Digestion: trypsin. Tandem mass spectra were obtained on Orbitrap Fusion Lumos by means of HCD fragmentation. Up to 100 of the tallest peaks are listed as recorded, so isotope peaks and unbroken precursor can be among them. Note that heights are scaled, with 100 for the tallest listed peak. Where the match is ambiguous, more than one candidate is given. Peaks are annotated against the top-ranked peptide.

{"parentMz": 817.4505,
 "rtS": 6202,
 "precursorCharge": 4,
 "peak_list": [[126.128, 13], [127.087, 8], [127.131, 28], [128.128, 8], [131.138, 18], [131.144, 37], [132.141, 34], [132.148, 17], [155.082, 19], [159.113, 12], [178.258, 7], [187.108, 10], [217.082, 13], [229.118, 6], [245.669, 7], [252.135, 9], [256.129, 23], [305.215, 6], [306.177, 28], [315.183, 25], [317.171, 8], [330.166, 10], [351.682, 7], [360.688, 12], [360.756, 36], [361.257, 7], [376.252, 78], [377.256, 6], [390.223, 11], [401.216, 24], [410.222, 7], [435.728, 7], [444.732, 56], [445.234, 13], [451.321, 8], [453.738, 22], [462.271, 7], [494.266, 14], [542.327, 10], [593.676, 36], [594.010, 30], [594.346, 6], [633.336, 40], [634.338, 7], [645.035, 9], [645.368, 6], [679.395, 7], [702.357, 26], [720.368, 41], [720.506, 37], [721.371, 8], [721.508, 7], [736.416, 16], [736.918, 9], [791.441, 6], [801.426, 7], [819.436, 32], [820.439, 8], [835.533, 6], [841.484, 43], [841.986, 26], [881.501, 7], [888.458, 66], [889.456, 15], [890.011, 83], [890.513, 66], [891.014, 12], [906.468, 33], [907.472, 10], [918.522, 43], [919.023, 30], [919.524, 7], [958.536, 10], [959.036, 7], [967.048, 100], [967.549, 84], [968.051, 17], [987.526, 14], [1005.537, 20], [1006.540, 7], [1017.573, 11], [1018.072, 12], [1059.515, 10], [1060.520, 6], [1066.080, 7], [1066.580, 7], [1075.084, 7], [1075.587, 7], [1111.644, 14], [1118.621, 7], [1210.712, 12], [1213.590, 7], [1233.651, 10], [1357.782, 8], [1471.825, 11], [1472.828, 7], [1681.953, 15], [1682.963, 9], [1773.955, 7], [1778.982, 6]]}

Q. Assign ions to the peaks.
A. 967.048 y14(2+), 967.549 y14(2+) M+1, 890.011 y12(2+), 376.252 b1, 888.458 b6-H2O, 890.513 y12(2+) M+1, 841.484 y11(2+), 918.522 y13(2+), 720.368 b4, 633.336 b3, 720.506 y3, 131.144 reporter, 593.676 y12(3+), 360.756 y3(2+), 132.141 reporter, 906.468 b6, 819.436 b5, 594.010 y12(3+) M+1, 919.023 y13(2+) M+1, 127.131 reporter, 702.357 b4-H2O, 841.986 y11(2+) M+1, 256.129 TPG internal, 1005.537 b7, 155.082 PG internal, 131.138 reporter, 132.148 reporter, 968.051 y14(2+) M+2, 736.416 y9(2+), 889.456 b6-H2O M+1, 1681.953 y11, 1111.644 y6, 987.526 b7-H2O, 217.082 DT internal, 126.128 reporter, 891.014 y12(2+) M+2, 159.113 SV-CO internal, 1210.712 y7, 1018.072 y15(2+) M+1, 1471.825 y9, 1017.573 y15(2+), 187.108 SV internal, 958.536 y14-NH3(2+), 330.166 LDT internal, 1233.651 b9, 907.472 b6 M+1, 736.918 y9(2+) M+1, 252.135 PGP internal, 1682.963 y11 M+1, 645.035 y14(3+), 721.371 b4 M+1, 1357.782 y8, 127.087 PG-CO internal, 451.321 y1, 820.439 b5 M+1, 128.128 reporter, 361.257 y3(2+) M+1, 679.395 y8(2+), 1472.828 y9 M+1, 801.426 b5-H2O, 1066.580 y16-H2O(2+) M+1, 1118.621 b8, 721.508 y3 M+1, 1075.587 y16(2+) M+1, 919.524 y13(2+) M+2, 462.271 PGPPI internal, 634.338 b3 M+1, 959.036 y14-NH3(2+) M+1, 1075.084 y16(2+), 881.501 y12-NH3(2+), 1006.540 b7 M+1, 1066.080 y16-H2O(2+), 229.118 LD internal, 305.215 cleaved tag, 791.441 a5, 377.256 b1 M+1, 594.346 y12(3+) M+2, 645.368 y14(3+) M+1, 835.533 y4

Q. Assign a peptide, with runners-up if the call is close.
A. [TMTpro]-APC[Carbamidomethyl]SVSVLDTPGPPINFVFEDIRK[TMTpro]
Confidence in the match: 99%

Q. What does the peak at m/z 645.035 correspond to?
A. The peak at m/z 645.035 belongs to y14(3+), i.e. the last 14 residues (PGPPINFVFEDIRK), charge 3+.

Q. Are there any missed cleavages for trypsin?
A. missed=1; after R23.

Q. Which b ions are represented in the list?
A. b1, b3, b4, b5, b6, b7, b8 and b9.